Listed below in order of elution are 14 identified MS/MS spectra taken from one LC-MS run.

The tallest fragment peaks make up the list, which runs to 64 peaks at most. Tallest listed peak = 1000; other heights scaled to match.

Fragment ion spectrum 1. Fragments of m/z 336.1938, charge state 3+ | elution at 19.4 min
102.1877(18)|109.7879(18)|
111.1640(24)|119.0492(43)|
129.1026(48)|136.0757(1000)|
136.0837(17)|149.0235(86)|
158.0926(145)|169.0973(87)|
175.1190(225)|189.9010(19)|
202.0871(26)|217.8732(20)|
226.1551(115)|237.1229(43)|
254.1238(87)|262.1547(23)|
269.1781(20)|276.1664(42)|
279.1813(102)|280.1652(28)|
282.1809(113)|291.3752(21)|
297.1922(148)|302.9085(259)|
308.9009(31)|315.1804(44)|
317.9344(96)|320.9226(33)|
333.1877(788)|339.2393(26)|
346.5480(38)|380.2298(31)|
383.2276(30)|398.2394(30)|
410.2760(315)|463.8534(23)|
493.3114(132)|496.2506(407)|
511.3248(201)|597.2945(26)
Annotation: y1 +R 175.1190; y2 +T 276.1664; y3 +G 333.1877; y4 +Y 496.2506; y5 +T 597.2945; b2 +KP 226.1551; b3 +A 297.1922; b4 +I 410.2760; b5 +T 511.3248; y1-NH3 158.0926; y3-H2O 315.1804; b3-H2O 279.1813; b3-NH3 280.1652; b5-H2O 493.3114; int(PA) 169.0973; int(PAI) 282.1809; int(PAIT) 383.2276; imm. Y 136.0757
Peptide: KPAITYGTR
Est. probability: 99%

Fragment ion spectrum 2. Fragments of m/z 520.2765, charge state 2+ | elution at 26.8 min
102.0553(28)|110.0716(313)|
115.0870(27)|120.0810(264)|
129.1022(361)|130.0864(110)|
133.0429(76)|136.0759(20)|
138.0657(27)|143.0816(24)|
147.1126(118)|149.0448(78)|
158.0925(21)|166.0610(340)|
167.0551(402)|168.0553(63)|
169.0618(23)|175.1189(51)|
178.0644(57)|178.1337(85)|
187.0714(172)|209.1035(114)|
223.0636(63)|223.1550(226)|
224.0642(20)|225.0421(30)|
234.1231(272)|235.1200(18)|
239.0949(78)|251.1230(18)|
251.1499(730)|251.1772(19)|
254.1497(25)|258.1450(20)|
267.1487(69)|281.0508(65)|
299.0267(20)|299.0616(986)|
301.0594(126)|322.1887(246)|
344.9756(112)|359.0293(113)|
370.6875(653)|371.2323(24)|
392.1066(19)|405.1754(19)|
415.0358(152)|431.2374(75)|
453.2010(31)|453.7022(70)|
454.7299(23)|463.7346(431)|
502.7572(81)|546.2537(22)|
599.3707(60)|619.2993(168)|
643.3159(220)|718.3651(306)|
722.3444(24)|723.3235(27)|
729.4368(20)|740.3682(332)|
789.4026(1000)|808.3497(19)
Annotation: y1 +R 175.1189; y5 619.2993; y6 +V 718.3651; y7 +A 789.4026; y8++ +H 463.7346; b2 +LH 251.1499; b3 +A 322.1887; y1-NH3 158.0925; a2 223.1550; imm. H 110.0716; imm. C(cam) 133.0429
Peptide: LHAVC[+57.0215]INGR
Est. probability: 99%

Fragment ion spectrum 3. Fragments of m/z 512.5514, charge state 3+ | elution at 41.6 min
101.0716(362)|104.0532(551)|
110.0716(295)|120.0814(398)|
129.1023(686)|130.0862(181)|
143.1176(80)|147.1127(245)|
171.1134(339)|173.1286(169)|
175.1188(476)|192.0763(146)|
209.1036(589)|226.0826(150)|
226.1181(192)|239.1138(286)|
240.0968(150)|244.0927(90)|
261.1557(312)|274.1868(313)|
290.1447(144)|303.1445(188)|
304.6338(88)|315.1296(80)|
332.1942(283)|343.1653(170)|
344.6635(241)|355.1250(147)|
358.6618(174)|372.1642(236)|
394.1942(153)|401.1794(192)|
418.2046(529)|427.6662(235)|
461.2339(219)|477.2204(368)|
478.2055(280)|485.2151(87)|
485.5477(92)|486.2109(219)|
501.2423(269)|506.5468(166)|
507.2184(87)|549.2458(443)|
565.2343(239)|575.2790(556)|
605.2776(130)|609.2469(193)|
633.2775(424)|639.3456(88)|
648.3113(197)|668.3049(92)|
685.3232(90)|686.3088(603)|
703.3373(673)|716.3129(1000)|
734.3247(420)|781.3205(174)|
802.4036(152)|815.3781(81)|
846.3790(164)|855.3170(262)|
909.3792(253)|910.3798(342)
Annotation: y1 +R 175.1188; y2 +D 290.1447; y3 +Q 418.2046; y4 +M 549.2458; y5 +V 648.3113; y7 +M[+15.9949]D 910.3798; y3-NH3 401.1794; y7-CH4SO 846.3790; b2-H2O 239.1138; b2-NH3 240.0968; b4-H2O 477.2204; b4-NH3 478.2055; b5-NH3 609.2469; b5-H2O++ 304.6338; a1 101.0716; prec-H2O+++ 506.5468; imm. M 104.0532; imm. H 110.0716
Peptide: QQTHMM[+15.9949]DVMQDR
Est. probability: 98%

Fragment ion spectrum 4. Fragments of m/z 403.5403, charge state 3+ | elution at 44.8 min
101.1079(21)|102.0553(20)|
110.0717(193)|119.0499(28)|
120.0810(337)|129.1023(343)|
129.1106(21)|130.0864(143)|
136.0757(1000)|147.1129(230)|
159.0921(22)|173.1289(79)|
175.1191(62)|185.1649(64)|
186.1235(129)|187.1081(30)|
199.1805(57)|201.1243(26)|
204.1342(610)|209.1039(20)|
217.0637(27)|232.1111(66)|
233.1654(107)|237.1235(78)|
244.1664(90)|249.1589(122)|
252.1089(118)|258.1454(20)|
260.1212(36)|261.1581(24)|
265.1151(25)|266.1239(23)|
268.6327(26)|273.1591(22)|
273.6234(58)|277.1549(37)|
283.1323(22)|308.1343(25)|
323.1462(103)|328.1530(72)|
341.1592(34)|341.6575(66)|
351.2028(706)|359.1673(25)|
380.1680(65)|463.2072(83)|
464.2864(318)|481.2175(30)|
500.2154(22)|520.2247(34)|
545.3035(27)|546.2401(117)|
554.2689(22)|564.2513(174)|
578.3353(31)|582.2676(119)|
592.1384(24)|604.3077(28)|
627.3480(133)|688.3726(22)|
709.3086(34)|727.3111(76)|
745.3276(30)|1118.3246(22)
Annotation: y1 +K 147.1129; y2 +G 204.1342; y3 +F 351.2028; y4 +I 464.2864; y5 +Y 627.3480; b3 +GGH 252.1089; b4 +A 323.1462; b5 +G 380.1680; b6 +T 481.2175; b7 +T 582.2676; b8 +Y 745.3276; y1-H2O 129.1023; y1-NH3 130.0864; y2-H2O 186.1235; y2-NH3 187.1081; b6-H2O 463.2072; b7-H2O 564.2513; b8-H2O 727.3111; a7 554.2689; int(HA) 209.1039; int(IF-CO) 233.1654; int(YI-CO) 249.1589; int(IF) 261.1581; int(GHA) 266.1239; int(YI) 277.1549; imm. K 101.1079; imm. H 110.0717; imm. F 120.0810; imm. Y 136.0757
Peptide: GGHAGTTYIFGK
Est. probability: 99%

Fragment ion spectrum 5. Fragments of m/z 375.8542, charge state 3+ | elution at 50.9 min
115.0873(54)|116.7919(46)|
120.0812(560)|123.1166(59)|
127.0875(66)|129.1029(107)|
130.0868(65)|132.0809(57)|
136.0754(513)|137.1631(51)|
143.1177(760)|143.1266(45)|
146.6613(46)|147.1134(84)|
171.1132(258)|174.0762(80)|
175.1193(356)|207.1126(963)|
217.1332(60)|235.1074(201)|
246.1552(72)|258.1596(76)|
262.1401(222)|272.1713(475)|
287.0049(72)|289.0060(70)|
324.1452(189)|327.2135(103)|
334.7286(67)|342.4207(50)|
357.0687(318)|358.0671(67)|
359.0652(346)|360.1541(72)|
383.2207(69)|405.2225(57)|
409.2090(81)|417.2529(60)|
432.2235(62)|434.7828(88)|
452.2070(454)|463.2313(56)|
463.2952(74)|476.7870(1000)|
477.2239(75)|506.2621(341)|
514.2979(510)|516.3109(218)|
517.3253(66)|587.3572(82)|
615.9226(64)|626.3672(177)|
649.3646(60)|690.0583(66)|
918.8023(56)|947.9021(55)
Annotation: y1 +K 147.1134; y2 +D 262.1401; y3 +F 409.2090; y4 +P 506.2621; b2 +WH 324.1452; b3 +Q 452.2070; y1-H2O 129.1029; y1-NH3 130.0868; imm. F 120.0812
Peptide: WHQPAPFDK
Est. probability: 99%

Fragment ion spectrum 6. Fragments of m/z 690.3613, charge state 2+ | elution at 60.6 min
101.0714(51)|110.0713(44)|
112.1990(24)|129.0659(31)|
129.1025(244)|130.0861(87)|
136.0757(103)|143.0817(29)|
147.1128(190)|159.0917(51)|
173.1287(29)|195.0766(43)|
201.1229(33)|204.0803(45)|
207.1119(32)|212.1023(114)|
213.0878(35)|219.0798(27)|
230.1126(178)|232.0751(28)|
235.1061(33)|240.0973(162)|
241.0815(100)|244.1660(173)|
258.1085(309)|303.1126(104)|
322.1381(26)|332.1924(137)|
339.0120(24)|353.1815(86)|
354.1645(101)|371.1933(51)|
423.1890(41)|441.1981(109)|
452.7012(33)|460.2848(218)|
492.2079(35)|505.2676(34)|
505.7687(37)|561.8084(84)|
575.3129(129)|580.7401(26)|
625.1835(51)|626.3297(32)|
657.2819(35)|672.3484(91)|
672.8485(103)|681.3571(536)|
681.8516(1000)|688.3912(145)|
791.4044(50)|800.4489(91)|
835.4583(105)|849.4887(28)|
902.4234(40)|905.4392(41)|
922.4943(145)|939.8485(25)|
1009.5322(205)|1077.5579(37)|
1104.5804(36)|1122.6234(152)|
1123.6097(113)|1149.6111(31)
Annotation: y1 +K 147.1128; y3 +GQ 332.1924; y4 +K 460.2848; y5 +D 575.3129; y6 +I 688.3912; y7 +F 835.4583; y8 +S 922.4943; y9 +S 1009.5322; y9++ 505.2676; y10 +L 1122.6234; y10++ 561.8084; y11++ +E 626.3297; b2 +QE 258.1085; b3 +L 371.1933; y1-H2O 129.1025; y1-NH3 130.0861; b2-H2O 240.0973; b2-NH3 241.0815; b3-H2O 353.1815; b3-NH3 354.1645; b4-NH3 441.1981; b8-H2O 902.4234; a1 101.0714; a2 230.1126; prec-H2O++ 681.3571; prec-NH3++ 681.8516; int(LS-CO) 173.1287; int(LS) 201.1229; int(SF-CO) 207.1119; int(SF) 235.1061; int(SSF) 322.1381; y9++ isotope 505.7687
Peptide: QELSSFIDKGQK
Est. probability: 99%

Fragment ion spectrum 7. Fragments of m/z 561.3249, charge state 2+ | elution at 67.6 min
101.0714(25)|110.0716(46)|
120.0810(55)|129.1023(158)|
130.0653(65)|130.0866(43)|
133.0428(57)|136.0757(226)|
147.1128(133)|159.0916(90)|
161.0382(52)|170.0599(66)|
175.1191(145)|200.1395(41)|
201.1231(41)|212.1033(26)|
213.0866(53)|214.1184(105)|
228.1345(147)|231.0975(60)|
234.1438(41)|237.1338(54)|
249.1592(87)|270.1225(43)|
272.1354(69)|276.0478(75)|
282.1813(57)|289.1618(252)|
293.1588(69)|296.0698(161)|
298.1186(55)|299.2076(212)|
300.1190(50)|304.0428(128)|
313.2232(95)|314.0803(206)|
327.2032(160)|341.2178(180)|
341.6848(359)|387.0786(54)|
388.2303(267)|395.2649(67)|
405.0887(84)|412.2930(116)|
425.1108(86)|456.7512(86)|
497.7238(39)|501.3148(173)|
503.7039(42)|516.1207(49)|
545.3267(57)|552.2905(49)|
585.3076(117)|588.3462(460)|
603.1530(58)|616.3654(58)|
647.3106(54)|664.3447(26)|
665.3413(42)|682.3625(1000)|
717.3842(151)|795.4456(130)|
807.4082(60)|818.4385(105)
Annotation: y1 +R 175.1191; y7 585.3076; y7++ 293.1588; y8 +P 682.3625; y8++ 341.6848; y9 +L 795.4456; b3 +VGG 214.1184; b4 +L 327.2032; y8-NH3 665.3413; a2 129.1023; a4 299.2076; int(PGG) 212.1033; int(GGL) 228.1345; int(GGLL) 341.2178
Peptide: VGGLLPPGGGAAR
Est. probability: 90%

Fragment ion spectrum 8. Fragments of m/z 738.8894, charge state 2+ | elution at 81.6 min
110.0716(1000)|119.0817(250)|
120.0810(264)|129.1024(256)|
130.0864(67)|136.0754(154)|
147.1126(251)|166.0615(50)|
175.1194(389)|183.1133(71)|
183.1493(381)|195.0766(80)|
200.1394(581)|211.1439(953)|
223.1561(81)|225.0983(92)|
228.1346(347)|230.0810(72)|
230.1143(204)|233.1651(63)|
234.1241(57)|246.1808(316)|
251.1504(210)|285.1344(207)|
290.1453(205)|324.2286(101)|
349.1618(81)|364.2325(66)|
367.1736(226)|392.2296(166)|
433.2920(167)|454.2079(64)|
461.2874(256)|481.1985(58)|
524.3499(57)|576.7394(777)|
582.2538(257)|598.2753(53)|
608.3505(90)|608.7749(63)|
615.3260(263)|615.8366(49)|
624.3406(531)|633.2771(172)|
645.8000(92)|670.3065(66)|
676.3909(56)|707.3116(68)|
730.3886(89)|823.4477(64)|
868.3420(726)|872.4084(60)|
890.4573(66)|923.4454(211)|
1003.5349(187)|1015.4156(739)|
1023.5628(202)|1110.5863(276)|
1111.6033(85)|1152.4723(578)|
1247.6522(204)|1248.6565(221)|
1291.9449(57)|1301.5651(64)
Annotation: y1 +K 147.1126; y2 +V 246.1808; y6 676.3909; y7 +F 823.4477; y9 +SL 1023.5628; y10 +S 1110.5863; y11 +H 1247.6522; y11++ 624.3406; b2 +TQ 230.1143; b3 +H 367.1736; b4 +S 454.2079; y1-H2O 129.1024; y1-NH3 130.0864; y11-H2O++ 615.3260; b3-H2O 349.1618; prec-NH3++ 730.3886; imm. H 110.0716; imm. F 120.0810; y11 isotope 1248.6565
Peptide: TQHSSLFTLSEVK
Est. probability: 99%

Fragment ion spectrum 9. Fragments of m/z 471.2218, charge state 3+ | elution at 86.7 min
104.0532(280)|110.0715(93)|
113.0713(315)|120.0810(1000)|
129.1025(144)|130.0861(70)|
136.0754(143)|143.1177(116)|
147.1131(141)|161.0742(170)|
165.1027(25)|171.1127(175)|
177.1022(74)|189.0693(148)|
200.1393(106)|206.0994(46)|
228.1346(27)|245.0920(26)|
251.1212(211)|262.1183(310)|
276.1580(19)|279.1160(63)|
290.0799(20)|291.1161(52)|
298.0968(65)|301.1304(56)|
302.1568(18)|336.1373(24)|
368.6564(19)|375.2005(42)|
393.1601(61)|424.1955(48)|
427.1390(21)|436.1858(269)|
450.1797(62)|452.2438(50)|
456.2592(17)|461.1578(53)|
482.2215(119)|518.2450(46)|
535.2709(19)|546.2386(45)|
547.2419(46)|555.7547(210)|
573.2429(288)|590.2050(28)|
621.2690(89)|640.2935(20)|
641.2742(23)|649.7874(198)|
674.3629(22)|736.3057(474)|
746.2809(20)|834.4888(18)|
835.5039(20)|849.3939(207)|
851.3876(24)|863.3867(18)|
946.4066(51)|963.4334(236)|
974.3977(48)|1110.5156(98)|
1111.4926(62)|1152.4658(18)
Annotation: y1 +K 147.1131; y2 +E 276.1580; y3 +C[+57.0215] 436.1858; y4 +H 573.2429; y5 +Y 736.3057; y5++ 368.6564; y6 +I 849.3939; y7 +N 963.4334; y7++ 482.2215; y8 +F 1110.5156; y8++ 555.7547; y9++ +M 621.2690; y10++ +G 649.7874; b2 +LG 171.1127; b3 +M 302.1568; y1-H2O 129.1025; y1-NH3 130.0861; y7-NH3 946.4066; y8-NH3++ 547.2419; y10-NH3++ 641.2742; b5-NH3 546.2386; a2 143.1177; int(GM-CO) 161.0742; int(GM) 189.0693; int(NI-CO) 200.1393; int(NI) 228.1346; int(MF-CO) 251.1212; int(FN) 262.1183; int(MF) 279.1160; int(C[+57.0215]E) 290.0799; int(HC[+57.0215]) 298.0968; int(YH) 301.1304; int(GMF) 336.1373; int(FNI) 375.2005; int(MFN) 393.1601; int(HC[+57.0215]E) 427.1390; int(GMFN) 450.1797; int(YHC[+57.0215]) 461.1578; int(YHC[+57.0215]E) 590.2050; imm. M 104.0532; imm. H 110.0715; imm. F 120.0810; imm. Y 136.0754
Peptide: LGMFNIYHC[+57.0215]EK
Est. probability: 99%

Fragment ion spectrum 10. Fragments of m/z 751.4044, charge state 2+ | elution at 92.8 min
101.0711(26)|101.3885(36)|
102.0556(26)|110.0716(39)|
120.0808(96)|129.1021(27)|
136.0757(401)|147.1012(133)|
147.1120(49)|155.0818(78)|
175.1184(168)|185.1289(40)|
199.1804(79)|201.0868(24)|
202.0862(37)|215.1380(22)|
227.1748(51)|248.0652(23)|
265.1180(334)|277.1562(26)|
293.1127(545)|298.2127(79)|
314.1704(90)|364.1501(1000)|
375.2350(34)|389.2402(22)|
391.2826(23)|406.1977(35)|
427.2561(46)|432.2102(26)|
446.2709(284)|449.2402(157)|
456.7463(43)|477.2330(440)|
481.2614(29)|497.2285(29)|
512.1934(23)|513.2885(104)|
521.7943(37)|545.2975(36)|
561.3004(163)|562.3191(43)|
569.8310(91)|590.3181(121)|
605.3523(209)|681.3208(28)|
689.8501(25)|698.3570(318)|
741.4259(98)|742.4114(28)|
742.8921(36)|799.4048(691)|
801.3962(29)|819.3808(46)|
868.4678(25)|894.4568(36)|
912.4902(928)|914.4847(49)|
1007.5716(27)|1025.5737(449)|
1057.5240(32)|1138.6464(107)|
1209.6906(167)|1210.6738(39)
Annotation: y1 +R 175.1184; y3 +SI 375.2350; y4 +A 446.2709; y5 +D 561.3004; y6 +H 698.3570; y7 +T 799.4048; y8 +L 912.4902; y8++ 456.7463; y9 +I 1025.5737; y9++ 513.2885; y10 +L 1138.6464; y10++ 569.8310; y11 +A 1209.6906; y11++ 605.3523; b2 +YE 293.1127; b3 +A 364.1501; b4 +L 477.2330; b5 +I 590.3181; y9-H2O 1007.5716; a2 265.1180; a4 449.2402; a5 562.3191; prec-NH3++ 742.8921; int(AL) 185.1289; int(LI-CO) 199.1804; int(EA) 201.0868; int(LT) 215.1380; int(LI) 227.1748; int(ALI) 298.2127; int(EAL) 314.1704; int(EALI) 427.2561; imm. E 102.0556; imm. H 110.0716; imm. Y 136.0757
Peptide: YEALILTHDASIR
Est. probability: 99%

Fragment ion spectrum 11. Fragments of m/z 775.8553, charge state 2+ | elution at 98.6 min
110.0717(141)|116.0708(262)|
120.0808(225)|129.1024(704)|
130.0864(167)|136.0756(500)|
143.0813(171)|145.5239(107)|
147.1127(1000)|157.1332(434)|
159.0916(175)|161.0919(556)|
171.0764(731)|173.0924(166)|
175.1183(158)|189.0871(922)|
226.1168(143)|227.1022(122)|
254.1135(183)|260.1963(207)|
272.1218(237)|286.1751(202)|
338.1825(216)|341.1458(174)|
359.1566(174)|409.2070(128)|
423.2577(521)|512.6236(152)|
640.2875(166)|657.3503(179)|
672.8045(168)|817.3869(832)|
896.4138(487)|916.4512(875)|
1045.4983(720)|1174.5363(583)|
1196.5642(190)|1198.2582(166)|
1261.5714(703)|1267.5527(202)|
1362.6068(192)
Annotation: y1 +K 147.1127; y2 +L 260.1963; y3 +Y 423.2577; y5 +SF 657.3503; y6 +C[+57.0215] 817.3869; y7 +V 916.4512; y8 +E 1045.4983; y9 +E 1174.5363; y10 +S 1261.5714; y11 +T 1362.6068; b2 +TS 189.0871; y1-H2O 129.1024; y1-NH3 130.0864; y11-H2O++ 672.8045; b2-H2O 171.0764; b3-H2O 272.1218; b4-H2O 359.1566; a2 161.0919; imm. F 120.0808; imm. Y 136.0756
Peptide: TSTSEEVC[+57.0215]SFYLK
Est. probability: 99%

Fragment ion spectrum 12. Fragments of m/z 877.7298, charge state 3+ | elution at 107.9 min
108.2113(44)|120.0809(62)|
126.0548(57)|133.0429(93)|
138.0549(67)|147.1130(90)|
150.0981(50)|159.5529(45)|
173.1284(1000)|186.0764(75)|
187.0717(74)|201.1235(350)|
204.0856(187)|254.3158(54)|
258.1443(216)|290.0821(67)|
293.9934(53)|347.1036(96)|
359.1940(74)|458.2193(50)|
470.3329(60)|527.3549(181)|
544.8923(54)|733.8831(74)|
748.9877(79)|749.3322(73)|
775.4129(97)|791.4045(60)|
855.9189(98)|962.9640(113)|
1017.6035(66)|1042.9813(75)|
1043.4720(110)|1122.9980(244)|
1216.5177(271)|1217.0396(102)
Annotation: y1 +K 147.1130; y4 +PLL 470.3329; y5 +G 527.3549; y9 1017.6035; y13++ 733.8831; y14++ +D 791.4045; y15++ +E 855.9189; y17++ +DV 962.9640; y18++ +C[+57.0215] 1042.9813; y19++ +C[+57.0215] 1122.9980; b2 +SL 201.1235; b3 +G 258.1443; a2 173.1284; int(GE) 187.0717; int(EC[+57.0215]) 290.0821; int(GEC[+57.0215]) 347.1036; imm. F 120.0809; imm. C(cam) 133.0429
Peptide: SLGEC[+57.0215]C[+57.0215]DVEDSTTC[+57.0215]FNTKGPLLK
Est. probability: 99%

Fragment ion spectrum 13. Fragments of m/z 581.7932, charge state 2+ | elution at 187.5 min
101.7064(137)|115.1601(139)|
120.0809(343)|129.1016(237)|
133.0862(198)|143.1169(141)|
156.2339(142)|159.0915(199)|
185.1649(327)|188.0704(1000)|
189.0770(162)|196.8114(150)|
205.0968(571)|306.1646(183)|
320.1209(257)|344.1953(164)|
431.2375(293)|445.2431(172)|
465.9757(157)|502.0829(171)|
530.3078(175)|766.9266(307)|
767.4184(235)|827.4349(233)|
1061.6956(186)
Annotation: y1 +W 205.0968; y2 +D 320.1209; b4 445.2431; int(PFV) 344.1953; imm. F 120.0809; imm. W 159.0915
Peptide: TPFVVEVADW
Est. probability: 90%

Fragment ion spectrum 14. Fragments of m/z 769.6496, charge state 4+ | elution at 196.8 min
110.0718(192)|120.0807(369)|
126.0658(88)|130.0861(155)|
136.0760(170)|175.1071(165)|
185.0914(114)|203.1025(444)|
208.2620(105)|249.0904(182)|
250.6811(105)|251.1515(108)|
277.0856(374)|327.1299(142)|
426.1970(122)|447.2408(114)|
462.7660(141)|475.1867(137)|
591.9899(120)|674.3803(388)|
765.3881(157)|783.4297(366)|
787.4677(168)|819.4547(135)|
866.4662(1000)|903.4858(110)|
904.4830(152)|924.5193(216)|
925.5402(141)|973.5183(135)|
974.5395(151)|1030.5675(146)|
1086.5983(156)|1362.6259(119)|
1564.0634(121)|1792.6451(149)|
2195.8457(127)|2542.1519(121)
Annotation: y6 674.3803; y7 +L 787.4677; y8 +H 924.5193; y8++ 462.7660; y14++ 783.4297; y16+++ +HA 591.9899; y18++ +AT 973.5183; y20++ +IL 1086.5983; y24+++ 866.4662; b2 +TT 203.1025; b2-H2O 185.0914; a2 175.1071; prec-NH3++++ 765.3881; int(TM[+15.9949]) 249.0904; int(M[+15.9949]E) 277.0856; int(PND) 327.1299; int(PNDV) 426.1970; int(TM[+15.9949]EP) 475.1867; imm. H 110.0718
Peptide: TTM[+15.9949]EPNDVILATHASVDNLLHLSGLLER
Est. probability: 90%

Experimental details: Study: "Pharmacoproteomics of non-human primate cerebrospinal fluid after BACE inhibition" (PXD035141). This one is from Macaca mulatta. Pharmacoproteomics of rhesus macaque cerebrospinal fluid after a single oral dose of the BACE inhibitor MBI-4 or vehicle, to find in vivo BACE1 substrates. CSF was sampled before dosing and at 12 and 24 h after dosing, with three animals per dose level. Recorded for this sample: material: cerebrospinal fluid. The proteins underwent trypsin digestion. Setup: Q Exactive, HCD.